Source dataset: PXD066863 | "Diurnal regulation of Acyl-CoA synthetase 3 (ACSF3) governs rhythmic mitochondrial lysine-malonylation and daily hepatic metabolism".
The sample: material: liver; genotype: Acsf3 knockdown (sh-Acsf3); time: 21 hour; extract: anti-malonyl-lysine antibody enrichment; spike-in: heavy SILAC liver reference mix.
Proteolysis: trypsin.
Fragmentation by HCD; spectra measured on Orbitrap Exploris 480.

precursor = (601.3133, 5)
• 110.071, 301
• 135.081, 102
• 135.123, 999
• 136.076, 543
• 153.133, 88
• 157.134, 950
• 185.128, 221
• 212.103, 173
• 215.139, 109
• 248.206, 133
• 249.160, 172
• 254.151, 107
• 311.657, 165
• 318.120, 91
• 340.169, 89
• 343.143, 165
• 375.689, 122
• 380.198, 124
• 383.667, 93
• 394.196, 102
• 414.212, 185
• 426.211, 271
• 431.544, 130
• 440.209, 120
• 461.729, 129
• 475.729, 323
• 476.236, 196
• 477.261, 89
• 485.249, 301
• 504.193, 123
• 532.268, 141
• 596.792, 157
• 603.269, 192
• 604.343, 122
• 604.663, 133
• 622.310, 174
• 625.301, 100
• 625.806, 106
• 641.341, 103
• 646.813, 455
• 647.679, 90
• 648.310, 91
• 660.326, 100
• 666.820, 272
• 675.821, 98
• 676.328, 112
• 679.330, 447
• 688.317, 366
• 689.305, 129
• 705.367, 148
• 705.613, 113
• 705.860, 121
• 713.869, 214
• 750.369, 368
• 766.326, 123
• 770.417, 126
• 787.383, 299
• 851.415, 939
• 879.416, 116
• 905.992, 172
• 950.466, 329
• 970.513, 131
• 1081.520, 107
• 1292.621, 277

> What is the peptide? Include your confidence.
ALNDHHVYLEGTLLK[+6.0201]PNMVTAGHAC[+57.0215]TK[+6.0201] - near certain

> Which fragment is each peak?
110.07 = H immonium; 135.12 = y1-H2O; 136.08 = Y immonium; 153.13 = y1; 157.13 = a2; 185.13 = b2; 212.10 = internal PN; 215.14 = internal TL; 248.21 = internal LK[+6.0201]; 311.66 = y5^2; 340.17 = y6^2; 343.14 = internal PNM; 375.69 = y7^2; 394.20 = b7^2; 414.21 = y3; 426.21 = y8^2; 431.54 = y12^3; 475.73 = b8^2; 477.26 = internal K[+6.0201]PNM; 485.25 = y4; 504.19 = internal NDHH; 532.27 = b9^2; 596.79 = b10^2; 622.31 = y5; 625.30 = b11^2; 625.81 = b11^2+i; 641.34 = b17^3; 646.81 = y12^2; 660.33 = a6; 666.82 = b12-H2O^2; 675.82 = b12^2; 676.33 = b12^2+i; 679.33 = y6; 688.32 = b6; 713.87 = y13^2; 750.37 = y7; 770.42 = y14^2; 787.38 = b7; 851.42 = y8; 905.99 = y17^2; 970.51 = y18^2; 1081.52 = y10; 1292.62 = y12

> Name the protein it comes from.
Fructose-bisphosphate aldolase B (Aldob, Q91Y97), residues 216 to 242.

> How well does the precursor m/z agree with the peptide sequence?
A theoretical m/z of 601.3134 puts the error at -0.1 ppm.

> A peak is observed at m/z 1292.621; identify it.
m/z 1292.621 represents y12, namely the last 12 residues (PNMVTAGHACTK), charge 1+.